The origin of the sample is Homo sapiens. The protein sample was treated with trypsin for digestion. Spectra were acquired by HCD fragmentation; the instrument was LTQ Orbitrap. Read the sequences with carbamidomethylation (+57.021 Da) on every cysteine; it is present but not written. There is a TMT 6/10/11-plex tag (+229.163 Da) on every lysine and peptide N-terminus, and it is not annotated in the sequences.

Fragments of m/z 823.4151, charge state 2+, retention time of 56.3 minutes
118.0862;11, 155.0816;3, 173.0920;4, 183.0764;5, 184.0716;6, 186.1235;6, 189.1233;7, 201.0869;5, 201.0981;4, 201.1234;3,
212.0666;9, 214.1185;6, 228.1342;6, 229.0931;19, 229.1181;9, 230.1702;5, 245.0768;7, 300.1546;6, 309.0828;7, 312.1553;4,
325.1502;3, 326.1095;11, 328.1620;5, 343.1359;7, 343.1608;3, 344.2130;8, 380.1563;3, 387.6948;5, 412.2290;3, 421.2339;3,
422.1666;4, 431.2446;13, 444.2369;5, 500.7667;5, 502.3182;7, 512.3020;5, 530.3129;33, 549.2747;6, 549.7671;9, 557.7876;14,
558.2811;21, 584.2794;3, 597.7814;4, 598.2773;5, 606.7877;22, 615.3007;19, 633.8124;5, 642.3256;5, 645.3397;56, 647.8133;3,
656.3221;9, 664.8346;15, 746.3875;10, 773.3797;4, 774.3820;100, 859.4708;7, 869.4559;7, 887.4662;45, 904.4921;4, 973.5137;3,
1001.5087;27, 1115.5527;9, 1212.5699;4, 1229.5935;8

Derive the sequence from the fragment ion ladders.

Neutral precursor mass: 1644.816 Da, from m/z 823.4151 at charge 2+.

b series, N-terminal end first, starting from the mass of a proton (1.007):
b1 344.2130: +343.2057 = N with the terminal +229.16
b2 431.2446: +87.0316 = S
b3 530.3129: +99.0683 = V
b4 645.3397: +115.0268 = D
b5 774.3820: +129.0423 = E
b6 887.4662: +113.0842 = L/I
b7 1001.5087: +114.0425 = N
b8 1115.5527: +114.0440 = N
b9 1229.5935: +114.0408 = N
The last b ion falls 398.22 short of MH+ minus water, which corresponds to unidentified residues

Result: NSVDELNNN<398.22>, incomplete where a mass is shown. L stands for leucine or isoleucine, which have the same mass.

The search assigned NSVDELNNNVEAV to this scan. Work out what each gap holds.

- VEAV: calculated 398.217, observed 398.22
The peptide's calculated mass is 1644.816 Da.

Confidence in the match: confident
Ion assignments:
* 118.0862 = y1
* 173.0920 = EA-CO internal
* 183.0764 = EA-H2O internal
* 186.1235 = NV-CO internal
* 189.1233 = y2
* 201.0869 = EA internal
* 201.0981 = NN-CO internal
* 201.1234 = VE-CO internal
* 214.1185 = NV internal
* 228.1342 = LN internal
* 229.0931 = NN internal
* 229.1181 = VE internal
* 230.1702 = tag ion
* 245.0768 = DE internal
* 300.1546 = y3-H2O
* 325.1502 = NVE-H2O internal
* 328.1620 = NNV internal
* 343.1359 = NNN internal
* 343.1608 = NVE internal
* 344.2130 = b1
* 431.2446 = b2
* 502.3182 = a3
* 512.3020 = b3-H2O
* 530.3129 = b3
* 645.3397 = b4
* 746.3875 = a5
* 774.3820 = b5
* 859.4708 = a6
* 869.4559 = b6-H2O
* 887.4662 = b6
* 973.5137 = a7
* 1001.5087 = b7
* 1115.5527 = b8
* 1212.5699 = b9-NH3
* 1229.5935 = b9